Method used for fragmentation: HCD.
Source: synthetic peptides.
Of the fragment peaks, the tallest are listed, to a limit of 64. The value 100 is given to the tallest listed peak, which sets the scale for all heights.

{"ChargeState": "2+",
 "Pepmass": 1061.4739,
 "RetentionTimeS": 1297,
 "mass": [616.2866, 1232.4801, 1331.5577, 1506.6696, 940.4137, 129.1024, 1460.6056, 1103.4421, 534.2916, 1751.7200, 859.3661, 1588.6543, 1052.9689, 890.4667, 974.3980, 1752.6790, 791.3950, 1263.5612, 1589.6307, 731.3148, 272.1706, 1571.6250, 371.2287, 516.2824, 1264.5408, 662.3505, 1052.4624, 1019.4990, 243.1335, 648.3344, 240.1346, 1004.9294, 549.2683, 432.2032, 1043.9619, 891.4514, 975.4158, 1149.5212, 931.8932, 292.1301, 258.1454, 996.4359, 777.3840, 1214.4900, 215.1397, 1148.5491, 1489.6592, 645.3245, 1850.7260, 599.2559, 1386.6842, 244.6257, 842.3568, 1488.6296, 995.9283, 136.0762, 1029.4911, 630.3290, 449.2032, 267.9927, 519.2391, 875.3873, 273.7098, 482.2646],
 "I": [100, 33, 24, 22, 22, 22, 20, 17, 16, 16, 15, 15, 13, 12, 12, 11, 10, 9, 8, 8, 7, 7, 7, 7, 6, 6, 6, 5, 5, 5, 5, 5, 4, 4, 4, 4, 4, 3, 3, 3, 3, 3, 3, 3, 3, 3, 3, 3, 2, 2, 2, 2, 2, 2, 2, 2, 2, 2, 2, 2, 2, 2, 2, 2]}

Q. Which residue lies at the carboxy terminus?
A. Residue: arginine (R).

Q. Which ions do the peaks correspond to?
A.
272.1706  y2 +PR
432.2032  y3 +C[Carbamidomethyl]
519.2391  y4 +S
616.2866  y5 +P
731.3148  y6 +D
859.3661  y7 +Q
974.3980  y8 +D
1103.4421  y9 +E
1232.4801  y10 +E
1331.5577  y11 +V
1460.6056  y12 +E
1588.6543  y13 +Q
1751.7200  y14 +Y
940.4137  y15 2+ +K
1004.9294  y16 2+ +E
243.1335  b2 +IE
371.2287  b3 +K
534.2916  b4 +Y
662.3505  b5 +Q
791.3950  b6 +E
890.4667  b7 +V
1019.4990  b8 +E
1148.5491  b9 +E
1263.5612  b10 +D
1506.6696  b12 +QD
599.2559  y5-NH3
842.3568  y7-NH3
1571.6250  y13-NH3
931.8932  y15-NH3 2+
995.9283  y16-H2O 2+
516.2824  b4-H2O
645.3245  b5-NH3
215.1397  a2
1052.4624  parent-H2O 2+
1052.9689  parent-NH3 2+
240.1346  int. EK-H2O
258.1454  int. EK
292.1301  int. YQ
549.2683  int. EKYQ
136.0762  imm. Y
996.4359  y16-H2O 2+ isotope

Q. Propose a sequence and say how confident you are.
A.
1. IEKYQEVEEDQDPSC[Carbamidomethyl]PR - 0.99